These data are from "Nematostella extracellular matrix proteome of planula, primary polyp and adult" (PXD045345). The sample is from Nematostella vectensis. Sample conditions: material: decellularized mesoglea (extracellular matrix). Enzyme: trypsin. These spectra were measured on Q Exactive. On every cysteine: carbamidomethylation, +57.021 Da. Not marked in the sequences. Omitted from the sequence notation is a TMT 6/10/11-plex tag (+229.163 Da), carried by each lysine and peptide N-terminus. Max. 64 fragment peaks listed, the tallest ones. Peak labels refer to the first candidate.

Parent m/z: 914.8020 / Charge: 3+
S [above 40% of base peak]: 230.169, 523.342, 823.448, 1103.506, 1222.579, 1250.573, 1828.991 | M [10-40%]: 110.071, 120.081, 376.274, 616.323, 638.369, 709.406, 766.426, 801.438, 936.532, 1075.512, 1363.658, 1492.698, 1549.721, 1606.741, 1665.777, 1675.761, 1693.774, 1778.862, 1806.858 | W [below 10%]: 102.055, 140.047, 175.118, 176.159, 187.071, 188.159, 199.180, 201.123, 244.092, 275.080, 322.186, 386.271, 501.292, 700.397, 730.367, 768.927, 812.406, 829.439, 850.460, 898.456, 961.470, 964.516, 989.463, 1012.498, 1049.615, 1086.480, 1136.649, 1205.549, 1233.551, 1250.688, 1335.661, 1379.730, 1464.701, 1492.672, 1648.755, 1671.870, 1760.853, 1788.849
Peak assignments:
376.274  y1
523.342  y2
638.369  y3
709.406  y4
766.426  y5
823.448  y6
936.532  y7
1049.615  y8
1136.649  y9
1250.688  y11
1379.730  y12
386.271  b1
501.292  b2
616.323  b3
730.367  b4
829.439  b5
989.463  b6
1103.506  b7
1250.573  b8
1363.658  b9
1492.698  b10
1549.721  b11
1606.741  b12
1693.774  b13
1806.858  b14
812.406  b5-NH3
1086.480  b7-NH3
1233.551  b8-NH3
1675.761  b13-H2O
1788.849  b14-H2O
801.438  a5
961.470  a6
1075.512  a7
1222.579  a8
1335.661  a9
1464.701  a10
1665.777  a13
1778.862  a14
187.071  internal-EG
201.123  internal-SL
244.092  internal-EGG
275.080  internal-CN
102.055  immonium E
120.081  immonium F
230.169  whole tag
Ranked matches:
  RDDNVCNFLEGGSLIGGADFK (0.99)
PTMs: only the fixed ones | Backbone bonds with an ion: 20 of 20 | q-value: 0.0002 | Source protein: AP complex mu/sigma subunit domain-containing protein (NEMVEDRAFT_v1g101020, A7S1Q2) | Taxon: Nematostella vectensis | Residues the ladder does not order: none